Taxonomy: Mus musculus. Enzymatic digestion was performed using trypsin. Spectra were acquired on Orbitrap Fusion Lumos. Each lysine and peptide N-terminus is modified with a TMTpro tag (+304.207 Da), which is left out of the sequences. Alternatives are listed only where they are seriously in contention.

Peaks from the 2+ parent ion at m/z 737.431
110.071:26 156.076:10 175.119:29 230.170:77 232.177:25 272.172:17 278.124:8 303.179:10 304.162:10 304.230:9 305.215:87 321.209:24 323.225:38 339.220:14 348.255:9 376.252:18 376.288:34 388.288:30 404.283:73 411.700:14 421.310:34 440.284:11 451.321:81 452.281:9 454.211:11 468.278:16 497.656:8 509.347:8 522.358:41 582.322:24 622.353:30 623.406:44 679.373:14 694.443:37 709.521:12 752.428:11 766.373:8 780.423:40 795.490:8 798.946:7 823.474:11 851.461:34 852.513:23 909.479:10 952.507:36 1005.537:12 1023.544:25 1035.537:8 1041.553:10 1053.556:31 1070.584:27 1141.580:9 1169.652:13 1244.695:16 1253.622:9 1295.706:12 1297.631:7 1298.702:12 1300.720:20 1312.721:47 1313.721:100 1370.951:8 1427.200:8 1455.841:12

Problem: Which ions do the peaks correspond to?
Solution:
451.321	y1 +K
522.358	y2 +A
623.406	y3 +T
694.443	y4 +A
795.490	y5 +T
852.513	y6 +G
1070.584	y7 +W(+31.99)
404.283	b1 +V
622.353	b2 +W(+31.99)
679.373	b3 +G
780.423	b4 +T
851.461	b5 +A
952.507	b6 +T
1023.544	b7 +A
1053.556	y7-NH3
1005.537	b7-H2O
376.288	a1
752.428	a4
305.215	tag ion

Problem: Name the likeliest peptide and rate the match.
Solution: VW(+31.99)GTATAK (90%)

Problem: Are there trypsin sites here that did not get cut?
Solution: Missed cleavages: none.

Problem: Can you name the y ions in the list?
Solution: y1, y2, y3, y4, y5, y6 and y7.

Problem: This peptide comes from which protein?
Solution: Bifunctional 3'-phosphoadenosine 5'-phosphosulfate synthase 2 (Papss2, O88428), residues 351 to 358 (other genes whose proteins hold it: 1).

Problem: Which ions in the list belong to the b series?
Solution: b1, b2, b3, b4, b5, b6 and b7.